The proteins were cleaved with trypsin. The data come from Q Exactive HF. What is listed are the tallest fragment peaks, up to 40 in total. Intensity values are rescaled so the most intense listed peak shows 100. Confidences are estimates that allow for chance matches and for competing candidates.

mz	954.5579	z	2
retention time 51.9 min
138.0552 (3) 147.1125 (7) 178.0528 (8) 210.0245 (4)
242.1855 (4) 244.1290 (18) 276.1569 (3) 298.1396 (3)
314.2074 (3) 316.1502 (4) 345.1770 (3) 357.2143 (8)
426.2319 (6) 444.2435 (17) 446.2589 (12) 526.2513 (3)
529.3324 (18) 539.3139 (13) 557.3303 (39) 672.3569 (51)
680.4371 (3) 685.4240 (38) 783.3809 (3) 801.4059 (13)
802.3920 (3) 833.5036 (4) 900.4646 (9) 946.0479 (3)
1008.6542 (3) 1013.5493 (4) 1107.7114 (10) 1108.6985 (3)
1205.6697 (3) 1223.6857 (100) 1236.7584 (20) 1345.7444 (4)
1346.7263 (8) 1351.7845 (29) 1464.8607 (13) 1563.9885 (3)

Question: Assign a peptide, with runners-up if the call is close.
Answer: KDTVIKPLLVEPEGLEK - 99%

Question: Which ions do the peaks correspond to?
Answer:
y1	147.1125
int(IK)	242.1855
b2	244.1290
y2	276.1569
int(DTV-H2O)	298.1396
int(TVI)	314.2074
int(DTV)	316.1502
b3	345.1770
b4-H2O	426.2319
b4	444.2435
y4	446.2589
int(PEGLE)	526.2513
a5	529.3324
b5-H2O	539.3139
b5	557.3303
y6	672.3569
b6	685.4240
y7-H2O	783.3809
y7	801.4059
y8	900.4646
parent-NH3^2+	946.0479
b9	1008.6542
y9	1013.5493
b10	1107.7114
y11-H2O	1205.6697
y11	1223.6857
b11	1236.7584
y12	1351.7845
y13	1464.8607

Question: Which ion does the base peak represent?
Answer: What appears at m/z 1223.6857 is y11, namely the last 11 residues (PLLVEPEGLEK), charge 1+.

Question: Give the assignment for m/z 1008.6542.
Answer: Ion: b9. m/z: 1008.6542. Corresponds to the first 9 residues (KDTVIKPLL), charge 1+.